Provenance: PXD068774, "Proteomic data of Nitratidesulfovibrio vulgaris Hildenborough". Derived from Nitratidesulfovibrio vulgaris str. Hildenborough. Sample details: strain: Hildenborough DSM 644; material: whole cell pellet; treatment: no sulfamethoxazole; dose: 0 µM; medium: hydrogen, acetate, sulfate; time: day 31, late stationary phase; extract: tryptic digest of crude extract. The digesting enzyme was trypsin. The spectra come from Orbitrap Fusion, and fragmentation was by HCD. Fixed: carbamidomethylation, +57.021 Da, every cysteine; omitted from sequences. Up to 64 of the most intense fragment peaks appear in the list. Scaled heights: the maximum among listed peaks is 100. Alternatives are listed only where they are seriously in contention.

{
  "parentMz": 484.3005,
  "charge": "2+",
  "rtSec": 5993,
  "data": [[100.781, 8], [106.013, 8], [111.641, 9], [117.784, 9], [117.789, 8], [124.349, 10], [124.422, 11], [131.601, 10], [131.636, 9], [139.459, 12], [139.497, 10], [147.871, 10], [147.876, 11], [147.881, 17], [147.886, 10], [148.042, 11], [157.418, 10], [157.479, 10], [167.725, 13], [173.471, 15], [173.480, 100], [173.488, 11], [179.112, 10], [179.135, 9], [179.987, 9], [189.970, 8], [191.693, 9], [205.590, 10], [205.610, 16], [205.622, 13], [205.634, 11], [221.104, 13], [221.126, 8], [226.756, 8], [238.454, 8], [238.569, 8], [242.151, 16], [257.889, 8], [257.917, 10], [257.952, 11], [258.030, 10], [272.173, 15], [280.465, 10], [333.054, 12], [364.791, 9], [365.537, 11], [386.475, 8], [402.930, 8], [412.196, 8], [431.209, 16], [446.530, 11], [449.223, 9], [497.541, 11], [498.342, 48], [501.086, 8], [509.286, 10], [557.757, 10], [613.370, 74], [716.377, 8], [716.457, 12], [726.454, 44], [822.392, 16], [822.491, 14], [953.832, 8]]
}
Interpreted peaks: {"y5": 613.37, "y4": 498.34, "y6": 726.45, "b3": 242.15, "y2": 272.17}
Likeliest peptide: AGLLDLIPR, probability 99%
Chemical formula: C44H78N12O12; Monoisotopic mass: 966.5862 Da; Cleavages seen: 4 of 8; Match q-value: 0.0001; Source protein: Spermatogenesis-associated protein 20-like TRX domain-containing protein (DVU_0725, Q72E54); Residues whose order the peaks leave open: A1-L3, P8-R9